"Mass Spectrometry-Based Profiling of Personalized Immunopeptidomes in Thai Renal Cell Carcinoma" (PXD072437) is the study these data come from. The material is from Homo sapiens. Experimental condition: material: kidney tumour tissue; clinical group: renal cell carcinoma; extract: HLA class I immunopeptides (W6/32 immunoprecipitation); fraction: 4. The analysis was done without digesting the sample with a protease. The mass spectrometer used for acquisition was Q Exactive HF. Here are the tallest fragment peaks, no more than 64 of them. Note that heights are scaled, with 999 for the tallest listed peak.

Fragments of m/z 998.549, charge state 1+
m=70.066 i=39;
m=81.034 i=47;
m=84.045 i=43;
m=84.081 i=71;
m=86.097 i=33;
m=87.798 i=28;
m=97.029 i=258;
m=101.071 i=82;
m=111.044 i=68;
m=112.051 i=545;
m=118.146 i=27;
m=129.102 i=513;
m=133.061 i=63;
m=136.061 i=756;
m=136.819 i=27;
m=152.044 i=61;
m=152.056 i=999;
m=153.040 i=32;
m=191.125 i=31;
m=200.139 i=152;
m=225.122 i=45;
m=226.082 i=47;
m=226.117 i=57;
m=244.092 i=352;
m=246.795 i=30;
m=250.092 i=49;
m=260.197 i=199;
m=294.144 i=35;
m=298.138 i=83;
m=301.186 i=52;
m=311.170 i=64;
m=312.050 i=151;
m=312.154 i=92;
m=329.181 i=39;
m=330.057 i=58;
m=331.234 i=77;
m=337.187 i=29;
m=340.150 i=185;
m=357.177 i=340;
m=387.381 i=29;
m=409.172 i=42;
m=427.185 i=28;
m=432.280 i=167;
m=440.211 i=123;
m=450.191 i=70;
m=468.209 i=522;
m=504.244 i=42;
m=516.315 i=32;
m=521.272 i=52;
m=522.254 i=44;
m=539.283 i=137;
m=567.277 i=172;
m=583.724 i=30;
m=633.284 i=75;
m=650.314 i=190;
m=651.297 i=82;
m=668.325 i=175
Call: [Gln->pyro-Glu]-QLDQVTAKL
ID confidence: 99%
Could also be: nothing close
Molecular formula: C44H75N11O15
Calculated monoisotopic mass: 997.5444 Da
Cleavages seen: 6 of 8
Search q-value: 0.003
From protein: Early endosome antigen 1 (EEA1, Q15075)
Residues: 689-697
Measured neutral mass: 997.542 Da
Stretches of unproven order: Q1-L2, K8-L9
Assignments: 260.197 y2 +KL | 331.234 y3 +A | 432.280 y4 +T | 225.122 b2 +[Gln->pyro-Glu]-QL | 340.150 b3 +D | 468.209 b4 +Q | 567.277 b5 +V | 668.325 b6 +T | 650.314 b6-H2O | 651.297 b6-NH3 | 84.045 a1 | 312.154 a3 | 440.211 a4 | 539.283 a5 | 301.186 int TAK | 311.170 int QVT-H2O | 329.181 int QVT | 357.177 int LDQ | 84.081 K-NH3 immonium | 86.097 L/I immonium | 101.071 Q immonium